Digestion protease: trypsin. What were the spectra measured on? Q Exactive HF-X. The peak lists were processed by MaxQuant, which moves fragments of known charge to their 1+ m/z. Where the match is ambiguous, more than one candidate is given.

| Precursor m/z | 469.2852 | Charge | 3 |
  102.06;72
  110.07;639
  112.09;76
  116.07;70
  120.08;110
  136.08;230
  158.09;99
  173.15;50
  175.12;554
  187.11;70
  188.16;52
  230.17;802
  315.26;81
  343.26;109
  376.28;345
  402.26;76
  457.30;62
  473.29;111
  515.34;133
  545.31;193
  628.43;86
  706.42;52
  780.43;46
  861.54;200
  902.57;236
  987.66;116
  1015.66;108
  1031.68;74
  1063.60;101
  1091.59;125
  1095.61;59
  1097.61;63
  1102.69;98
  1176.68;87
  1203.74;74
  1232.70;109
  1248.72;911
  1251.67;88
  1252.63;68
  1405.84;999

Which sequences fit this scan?
[TMT6plex]-LSDK[TMT6plex]LSER (0.99)

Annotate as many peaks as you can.
y1 at 175.12, y5 at 861.54, y7 at 1063.60, b1 at 343.26, b3 at 545.31, b4 at 902.57, b5 at 1015.66, b6 at 1102.69, y1-NH3 at 158.09, a1 at 315.26, a5 at 987.66, p at 1405.84, imm E at 102.06, imm R-NH3 at 112.09, intact tag at 230.17